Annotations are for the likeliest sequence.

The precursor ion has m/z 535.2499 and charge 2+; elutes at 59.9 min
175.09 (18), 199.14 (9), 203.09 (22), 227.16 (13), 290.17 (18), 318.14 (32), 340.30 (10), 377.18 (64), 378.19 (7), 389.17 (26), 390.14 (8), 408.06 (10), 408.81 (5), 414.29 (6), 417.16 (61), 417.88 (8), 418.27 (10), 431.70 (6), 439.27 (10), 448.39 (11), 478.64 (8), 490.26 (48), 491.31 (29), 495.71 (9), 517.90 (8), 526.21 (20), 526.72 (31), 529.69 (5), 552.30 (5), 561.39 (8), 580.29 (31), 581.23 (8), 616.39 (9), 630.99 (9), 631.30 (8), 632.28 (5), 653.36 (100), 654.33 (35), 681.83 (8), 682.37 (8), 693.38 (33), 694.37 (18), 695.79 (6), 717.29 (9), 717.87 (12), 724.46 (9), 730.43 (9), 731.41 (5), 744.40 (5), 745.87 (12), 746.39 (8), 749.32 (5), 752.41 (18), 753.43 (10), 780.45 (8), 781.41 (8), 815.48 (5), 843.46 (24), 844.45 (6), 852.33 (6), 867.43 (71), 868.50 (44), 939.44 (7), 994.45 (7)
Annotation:
y(3)+ 377.18
y(4)+ 490.26
y(5)+ 653.36
y(6)+ 752.41
y(7)+ 867.43
b(2)+ 203.09
b(3)+ 318.14
b(4)+ 417.16
b(5)+ 580.29
b(6)+ 693.38
b(7)+ 780.45
a(4)+ 389.17
a(5)+ 552.30
y(1)+ or a(2)+ 175.09
y(2)+ or a(3)+ 290.17
precursor-H2O++ 526.72
y(3)+ isotope 378.19
b(5)+ isotope 581.23
y(5)+ isotope 654.33
b(6)+ isotope 694.37
y(6)+ isotope 753.43
y(7)+ isotope 868.50
Candidate: AMDVYLSDR
How sure: 99%
Other contenders: none
PTMs: none
Formula: C45H72N12O16S
Calculated mass: 1068.4910 Da
Mass error: -5.4 ppm
Share of listed intensity explained: 65%
Bond coverage: 6 of 8
From protein: Uncharacterized protein (AB1Y20_004969, A0AB34J568)
Organism: Prymnesium parvum
Neutral mass: 1068.485 Da

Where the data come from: Species of origin: Prymnesium parvum. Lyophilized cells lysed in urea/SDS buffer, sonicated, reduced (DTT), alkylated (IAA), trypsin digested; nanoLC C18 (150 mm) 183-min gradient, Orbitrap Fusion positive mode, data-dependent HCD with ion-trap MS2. Conditions of this sample: strain: 12B1; material: lyophilized cell pellet; extract: tryptic peptides (urea/SDS lysate). The proteins underwent trypsin digestion. MS2 spectra: CID, acquired on Orbitrap Fusion. MS2 resolution: low (0.5 m/z tolerance).